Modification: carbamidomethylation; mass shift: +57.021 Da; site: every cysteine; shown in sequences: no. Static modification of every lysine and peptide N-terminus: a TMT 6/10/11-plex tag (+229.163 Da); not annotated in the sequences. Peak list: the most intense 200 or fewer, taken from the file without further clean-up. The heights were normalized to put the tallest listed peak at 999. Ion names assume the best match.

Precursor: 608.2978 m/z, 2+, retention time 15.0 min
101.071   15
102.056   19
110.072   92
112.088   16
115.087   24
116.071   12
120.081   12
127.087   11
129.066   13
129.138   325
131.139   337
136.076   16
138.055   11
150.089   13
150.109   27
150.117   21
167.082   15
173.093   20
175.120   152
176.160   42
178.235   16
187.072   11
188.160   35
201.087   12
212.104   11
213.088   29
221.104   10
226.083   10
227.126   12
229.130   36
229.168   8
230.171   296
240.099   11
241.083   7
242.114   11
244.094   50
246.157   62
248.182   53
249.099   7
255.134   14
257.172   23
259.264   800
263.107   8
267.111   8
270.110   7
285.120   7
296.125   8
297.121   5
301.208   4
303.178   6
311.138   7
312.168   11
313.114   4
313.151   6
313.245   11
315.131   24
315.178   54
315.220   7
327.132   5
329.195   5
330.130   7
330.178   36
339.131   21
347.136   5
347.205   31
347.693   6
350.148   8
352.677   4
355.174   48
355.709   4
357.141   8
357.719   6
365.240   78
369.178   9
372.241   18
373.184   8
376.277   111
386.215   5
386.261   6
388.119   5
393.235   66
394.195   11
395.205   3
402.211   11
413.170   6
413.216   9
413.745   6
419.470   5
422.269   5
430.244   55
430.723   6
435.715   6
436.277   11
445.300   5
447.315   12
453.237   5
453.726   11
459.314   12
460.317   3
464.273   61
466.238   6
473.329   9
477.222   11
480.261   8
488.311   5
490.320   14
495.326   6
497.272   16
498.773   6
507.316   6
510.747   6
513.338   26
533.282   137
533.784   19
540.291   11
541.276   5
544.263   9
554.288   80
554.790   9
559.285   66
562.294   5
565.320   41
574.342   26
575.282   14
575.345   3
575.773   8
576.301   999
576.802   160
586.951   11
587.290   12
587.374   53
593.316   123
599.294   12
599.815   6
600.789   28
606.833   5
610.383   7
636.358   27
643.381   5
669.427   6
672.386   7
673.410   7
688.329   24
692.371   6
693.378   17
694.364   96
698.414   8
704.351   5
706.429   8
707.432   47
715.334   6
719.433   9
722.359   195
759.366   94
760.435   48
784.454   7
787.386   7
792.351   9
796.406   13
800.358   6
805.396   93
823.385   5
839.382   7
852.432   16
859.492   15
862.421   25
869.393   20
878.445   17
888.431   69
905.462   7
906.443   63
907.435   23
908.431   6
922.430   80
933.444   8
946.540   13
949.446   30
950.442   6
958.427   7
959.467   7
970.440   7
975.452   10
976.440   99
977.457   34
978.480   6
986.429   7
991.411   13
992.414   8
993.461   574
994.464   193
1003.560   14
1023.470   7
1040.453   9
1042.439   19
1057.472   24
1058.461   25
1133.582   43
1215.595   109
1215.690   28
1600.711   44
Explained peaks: 102.056 [imm(E)], 112.088 [imm(R-NH3)], 129.138 [tag reporter], 131.139 [tag reporter], 136.076 [imm(Y)], 175.120 [y1+], 229.130 [y2-NH3+], 230.171 [whole tag], 246.157 [y2+], 329.195 [y3-H2O+], 330.178 [y3-NH3+], 347.205 [y3+], 365.240 [a1+], 393.235 [b1+], 430.244 [y4-CH4SO+], 436.277 [a2+], 464.273 [b2+], 559.285 [y5-CH4SO+], 565.320 [a3+], 576.301 [precursor-CH4SO++], 576.802 [precursor-CH4SO++ isotope], 593.316 [b3+], 599.294 [precursor-H2O++], 688.329 [y6-CH4SO+], 694.364 [a4+], 704.351 [b4-H2O+], 722.359 [b4+], 759.366 [y7-CH4SO+], 805.396 [b5-CH4SO+], 869.393 [b5+], 906.443 [b6-CH4SO+], 970.440 [b6+], 1023.470 [b7-H2O+], 1215.595 [precursor+]
Putative IDs:
1) YAEEM[+15.9949]TAR (highly likely)
Mods: oxidation on M5
Formula: C48[13C]4H83N12[15N]O18S
Bonds covered: 7 of 7
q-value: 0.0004
Source protein: Probable hydrolase YhcX (yhcX, P54608)
Location: 153-160
Taxon: Bacillus subtilis
Precursor neutral mass: 1214.581 Da

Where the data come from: Source organism: Bacillus subtilis PY79. The proteins underwent trypsin digestion. MS used: Orbitrap Fusion.